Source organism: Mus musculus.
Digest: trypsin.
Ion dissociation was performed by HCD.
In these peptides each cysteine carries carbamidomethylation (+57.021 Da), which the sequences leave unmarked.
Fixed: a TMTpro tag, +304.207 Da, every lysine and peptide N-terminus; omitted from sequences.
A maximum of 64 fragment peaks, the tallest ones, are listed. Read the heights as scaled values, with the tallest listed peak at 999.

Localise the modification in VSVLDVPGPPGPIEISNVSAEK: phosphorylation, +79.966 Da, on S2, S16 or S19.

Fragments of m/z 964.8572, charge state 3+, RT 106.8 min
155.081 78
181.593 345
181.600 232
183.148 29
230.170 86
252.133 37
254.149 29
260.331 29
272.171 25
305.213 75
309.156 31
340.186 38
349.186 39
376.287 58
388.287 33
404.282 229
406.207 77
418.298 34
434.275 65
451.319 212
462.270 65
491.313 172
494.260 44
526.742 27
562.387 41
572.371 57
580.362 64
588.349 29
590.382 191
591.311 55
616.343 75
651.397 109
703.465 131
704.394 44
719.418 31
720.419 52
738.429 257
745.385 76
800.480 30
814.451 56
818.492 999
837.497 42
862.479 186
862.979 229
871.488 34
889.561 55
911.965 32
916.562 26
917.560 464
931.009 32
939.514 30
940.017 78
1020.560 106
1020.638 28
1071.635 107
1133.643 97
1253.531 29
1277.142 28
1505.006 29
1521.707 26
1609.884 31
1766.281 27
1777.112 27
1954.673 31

The location is S16: VSVLDVPGPPGPIEIS(ph)NVSAEK. A modification at S16 accounts for y4 at 738.429 and y5 at 837.497, whereas one at S19 does not. The assignment to S16 agrees with b3 at 590.382, b5 at 818.492 and b6 at 917.560, while the assignment to S2 does not.

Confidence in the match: confident
Peak annotations: 155.081 = int(PG), 252.133 = int(PGP), 254.149 = int(VPG), 305.213 = tag ion, 309.156 = int(GPPG), 340.186 = int(PIE), 349.186 = int(PGPP), 376.287 = a1, 404.282 = b1, 406.207 = int(PGPPG), 451.319 = y1, 462.270 = int(PPGPI), 491.313 = b2, 494.260 = int(PGPIE), 562.387 = a3, 572.371 = b3-H2O, 580.362 = y2, 590.382 = b3, 591.311 = int(PPGPIE), 651.397 = y3, 703.465 = b4, 720.419 = y4-H2O, 738.429 = y4, 800.480 = b5-H2O, 818.492 = b5, 837.497 = y5, 862.479 = y14-H3PO4²⁺, 862.979 = y14-H3PO4²⁺ 13C, 889.561 = a6, 917.560 = b6, 939.514 = y16-H3PO4²⁺, 1020.560 = y7-H3PO4, 1071.635 = b8, 1133.643 = y8-H3PO4